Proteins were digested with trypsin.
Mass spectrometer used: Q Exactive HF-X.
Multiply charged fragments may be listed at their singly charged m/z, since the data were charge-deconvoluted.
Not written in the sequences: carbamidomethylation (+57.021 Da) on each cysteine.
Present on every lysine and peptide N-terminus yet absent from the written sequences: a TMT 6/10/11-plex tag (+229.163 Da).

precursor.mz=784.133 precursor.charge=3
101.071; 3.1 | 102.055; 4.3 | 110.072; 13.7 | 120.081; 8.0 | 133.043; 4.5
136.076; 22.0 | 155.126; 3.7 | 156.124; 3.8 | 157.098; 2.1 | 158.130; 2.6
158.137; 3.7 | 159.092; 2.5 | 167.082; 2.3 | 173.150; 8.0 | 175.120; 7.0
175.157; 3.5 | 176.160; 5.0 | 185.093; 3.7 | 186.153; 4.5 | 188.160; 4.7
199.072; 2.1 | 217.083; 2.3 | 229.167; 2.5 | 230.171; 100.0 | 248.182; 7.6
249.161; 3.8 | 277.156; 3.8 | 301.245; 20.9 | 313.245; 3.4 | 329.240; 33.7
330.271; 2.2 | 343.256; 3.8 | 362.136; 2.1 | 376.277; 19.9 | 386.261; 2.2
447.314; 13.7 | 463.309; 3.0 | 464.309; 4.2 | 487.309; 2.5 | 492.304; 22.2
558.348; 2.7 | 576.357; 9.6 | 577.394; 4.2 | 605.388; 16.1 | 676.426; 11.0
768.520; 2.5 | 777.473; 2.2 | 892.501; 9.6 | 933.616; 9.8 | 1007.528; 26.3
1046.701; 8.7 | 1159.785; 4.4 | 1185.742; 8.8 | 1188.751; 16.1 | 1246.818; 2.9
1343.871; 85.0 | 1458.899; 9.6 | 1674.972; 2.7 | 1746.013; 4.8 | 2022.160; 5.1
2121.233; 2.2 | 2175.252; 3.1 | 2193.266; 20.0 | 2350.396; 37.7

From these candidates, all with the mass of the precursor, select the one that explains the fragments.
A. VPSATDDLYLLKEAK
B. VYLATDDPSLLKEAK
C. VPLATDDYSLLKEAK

Option B: VYLATDDPSLLKEAK.

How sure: almost certain, 99%
Assigned peaks: 376.277 is y1 +K, 447.314 is y2 +A, 576.357 is y3 +E, 933.616 is y4 +K, 1046.701 is y5 +L, 1159.785 is y6 +L, 1246.818 is y7 +S, 1343.871 is y8 +P, 1458.899 is y9 +D, 1674.972 is y11 +TD, 1746.013 is y12 +A, 2022.160 is y14 +YL, 329.240 is b1 +V, 492.304 is b2 +Y, 605.388 is b3 +L, 676.426 is b4 +A, 777.473 is b5 +T, 892.501 is b6 +D, 1007.528 is b7 +D, 558.348 is y3-H2O, 301.245 is a1, 464.309 is a2, 577.394 is a3, 2350.396 is p, 157.098 is PS-CO internal, 167.082 is PS-H2O internal, 185.093 is PS internal, 199.072 is TD-H2O internal, 217.083 is TD internal, 249.161 is YL-CO internal, 277.156 is YL internal, 487.309 is KE internal, 768.520 is PSLLK internal, 102.055 is immonium E, 136.076 is immonium Y, 230.171 is whole tag